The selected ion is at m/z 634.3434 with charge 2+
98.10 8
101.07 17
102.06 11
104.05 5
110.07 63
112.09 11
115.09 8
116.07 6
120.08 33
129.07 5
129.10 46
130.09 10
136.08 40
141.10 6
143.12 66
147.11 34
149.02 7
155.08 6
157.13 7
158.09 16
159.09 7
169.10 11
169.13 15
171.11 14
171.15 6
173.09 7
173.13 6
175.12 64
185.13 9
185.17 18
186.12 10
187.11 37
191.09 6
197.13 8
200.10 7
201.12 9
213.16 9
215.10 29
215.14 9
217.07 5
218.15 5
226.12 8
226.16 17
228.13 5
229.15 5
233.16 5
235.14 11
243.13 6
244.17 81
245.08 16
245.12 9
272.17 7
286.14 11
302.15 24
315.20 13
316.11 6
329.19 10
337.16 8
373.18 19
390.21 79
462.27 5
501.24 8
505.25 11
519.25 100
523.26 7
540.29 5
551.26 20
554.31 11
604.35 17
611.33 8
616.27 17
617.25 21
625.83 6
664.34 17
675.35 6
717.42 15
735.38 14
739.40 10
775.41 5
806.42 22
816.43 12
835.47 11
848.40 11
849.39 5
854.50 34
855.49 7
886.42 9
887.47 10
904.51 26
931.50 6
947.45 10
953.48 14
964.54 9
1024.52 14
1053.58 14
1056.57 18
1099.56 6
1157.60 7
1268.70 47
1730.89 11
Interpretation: DVAQHIAAFAPK (prob. 0.99)
Chemical formula: C58H90N16O16
Precursor error: +0.1 ppm
Intensity explained: 35%
Source protein: Elongation factor Ts (tsf, A0ABY3YYW5)
Location: 183-194
Measured neutral mass: 1266.672 Da
Labelled peaks: {"y2": 244.17, "Imm-H": 110.07, "y1-H2O": 129.10, "a2": 187.11, "y1": 147.11, "y8": 854.50, "Imm-F": 120.08, "b2": 215.10, "b8": 806.42, "b5": 551.26, "Imm-Q": 101.07, "y6": 604.35, "y2-H2O": 226.16, "b6": 664.34, "b7": 735.38, "y10": 1053.58, "b9": 953.48, "b10": 1024.52, "y3": 315.20, "b3": 286.14, "y1-NH3": 130.09, "internal AQH": 337.16, "a5": 523.26, "p-NH3 2+": 625.83, "y4": 462.27}

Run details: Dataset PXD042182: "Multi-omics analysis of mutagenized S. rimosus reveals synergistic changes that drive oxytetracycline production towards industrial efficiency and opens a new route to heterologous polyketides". The biological source of the sample is Streptomyces rimosus subsp. rimosus. Conditions of this sample: material: cells. Digestion enzyme: trypsin. For these measurements the instrument was Q Exactive HF. Processing: isotope clusters collapsed and converted to charge 1; other peaks left as measured.